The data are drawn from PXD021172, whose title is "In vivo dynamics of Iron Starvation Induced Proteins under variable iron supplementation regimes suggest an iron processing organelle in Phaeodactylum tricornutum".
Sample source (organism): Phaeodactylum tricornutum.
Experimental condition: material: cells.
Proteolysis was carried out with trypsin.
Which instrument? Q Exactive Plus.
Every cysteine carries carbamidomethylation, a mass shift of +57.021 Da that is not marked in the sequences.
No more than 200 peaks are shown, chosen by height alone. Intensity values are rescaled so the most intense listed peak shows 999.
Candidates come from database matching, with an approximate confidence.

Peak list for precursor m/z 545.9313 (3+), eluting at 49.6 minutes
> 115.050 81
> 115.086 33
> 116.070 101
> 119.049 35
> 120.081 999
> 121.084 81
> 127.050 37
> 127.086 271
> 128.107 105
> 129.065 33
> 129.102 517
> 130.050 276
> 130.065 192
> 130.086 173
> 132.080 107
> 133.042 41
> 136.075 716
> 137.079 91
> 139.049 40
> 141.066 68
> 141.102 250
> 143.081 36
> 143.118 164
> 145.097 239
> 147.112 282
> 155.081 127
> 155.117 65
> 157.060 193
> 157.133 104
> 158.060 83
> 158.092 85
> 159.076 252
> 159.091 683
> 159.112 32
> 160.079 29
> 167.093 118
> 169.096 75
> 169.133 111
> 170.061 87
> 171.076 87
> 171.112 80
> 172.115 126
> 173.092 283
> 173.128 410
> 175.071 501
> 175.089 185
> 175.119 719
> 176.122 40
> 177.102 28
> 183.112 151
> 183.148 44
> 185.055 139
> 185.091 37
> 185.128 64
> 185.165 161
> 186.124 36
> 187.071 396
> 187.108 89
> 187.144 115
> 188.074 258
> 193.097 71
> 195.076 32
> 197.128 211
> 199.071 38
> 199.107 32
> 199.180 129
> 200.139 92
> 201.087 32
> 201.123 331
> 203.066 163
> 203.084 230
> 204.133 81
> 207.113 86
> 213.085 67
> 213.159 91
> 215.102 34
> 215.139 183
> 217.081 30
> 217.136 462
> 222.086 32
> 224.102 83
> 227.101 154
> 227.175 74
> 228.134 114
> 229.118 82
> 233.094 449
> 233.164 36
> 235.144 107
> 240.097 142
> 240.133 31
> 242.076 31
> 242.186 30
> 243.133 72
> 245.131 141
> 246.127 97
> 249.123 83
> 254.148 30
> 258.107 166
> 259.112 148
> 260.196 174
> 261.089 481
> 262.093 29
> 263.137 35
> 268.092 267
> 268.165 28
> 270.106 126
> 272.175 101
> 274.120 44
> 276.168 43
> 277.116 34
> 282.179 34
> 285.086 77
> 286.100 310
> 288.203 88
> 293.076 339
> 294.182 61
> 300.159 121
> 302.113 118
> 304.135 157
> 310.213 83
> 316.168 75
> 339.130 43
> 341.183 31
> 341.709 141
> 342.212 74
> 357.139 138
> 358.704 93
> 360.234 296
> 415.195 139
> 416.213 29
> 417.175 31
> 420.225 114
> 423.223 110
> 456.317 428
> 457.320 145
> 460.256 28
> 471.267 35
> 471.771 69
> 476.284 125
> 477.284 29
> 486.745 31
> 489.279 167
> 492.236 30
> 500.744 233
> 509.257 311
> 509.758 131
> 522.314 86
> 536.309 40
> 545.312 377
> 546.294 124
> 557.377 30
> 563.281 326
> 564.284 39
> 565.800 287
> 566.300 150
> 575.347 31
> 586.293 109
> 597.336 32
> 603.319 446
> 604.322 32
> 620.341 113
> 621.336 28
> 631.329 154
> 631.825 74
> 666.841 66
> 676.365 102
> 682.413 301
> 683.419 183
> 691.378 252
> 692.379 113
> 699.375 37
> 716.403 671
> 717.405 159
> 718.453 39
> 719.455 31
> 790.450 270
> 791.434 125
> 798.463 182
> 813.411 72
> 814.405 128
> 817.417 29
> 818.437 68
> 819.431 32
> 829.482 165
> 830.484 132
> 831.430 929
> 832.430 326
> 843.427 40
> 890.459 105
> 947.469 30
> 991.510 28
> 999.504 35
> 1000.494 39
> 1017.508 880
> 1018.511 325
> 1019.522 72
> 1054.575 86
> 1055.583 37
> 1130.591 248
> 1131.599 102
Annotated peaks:
175.119 y1
360.234 y3
489.279 y4
603.319 y5
716.403 y6
358.704 y6(2+)
831.430 y7
1017.508 y8
509.257 y8(2+)
1130.591 y9
565.800 y9(2+)
666.841 y11(2+)
203.066 b2
158.092 y1-17
471.267 y4-18
586.293 y5-17
699.375 y6-17
813.411 y7-18
814.405 y7-17
999.504 y8-18
500.744 y8-17(2+)
185.055 b2-18
286.100 b3-18
357.139 b4-18
175.071 a2
316.168 internal-AML
415.195 internal-LWD
159.091 imm(W)
176.122 y1 iso1
509.758 y8(2+) iso1
566.300 y9(2+) iso1
604.322 y5 iso1
717.405 y6 iso1
832.430 y7 iso1
1018.511 y8 iso1
1019.522 y8 iso2
1131.599 y9 iso1
Suggested sequence: DSTAMLWDLNEGKR 0.99
Modifications: none; Formula: C69H110N20O24S; Precursor mass error: -0.1 ppm; Intensity explained: 31%; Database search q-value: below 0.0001; Organism: Phaeodactylum tricornutum; Observed mass: 1634.772 Da